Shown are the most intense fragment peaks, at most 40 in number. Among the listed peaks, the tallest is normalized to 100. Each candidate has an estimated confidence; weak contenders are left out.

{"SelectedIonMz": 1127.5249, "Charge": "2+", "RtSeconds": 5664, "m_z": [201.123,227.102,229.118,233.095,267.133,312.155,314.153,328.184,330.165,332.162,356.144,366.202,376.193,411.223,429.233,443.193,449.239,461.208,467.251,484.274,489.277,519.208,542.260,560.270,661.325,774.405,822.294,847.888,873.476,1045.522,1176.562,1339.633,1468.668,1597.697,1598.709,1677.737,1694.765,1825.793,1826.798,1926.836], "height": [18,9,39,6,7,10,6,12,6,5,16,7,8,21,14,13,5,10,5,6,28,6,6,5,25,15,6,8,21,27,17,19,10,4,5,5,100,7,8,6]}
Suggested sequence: none found

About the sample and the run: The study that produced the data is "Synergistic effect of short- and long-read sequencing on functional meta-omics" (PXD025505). Experimental condition: organism: human gut metagenome; material: feces; clinical group: healthy; extract: protein fraction from sequential DNA/RNA/protein extraction, in-gel tryptic digest. Digestion of the proteins employed trypsin. Acquisition was done on Q Exactive HF.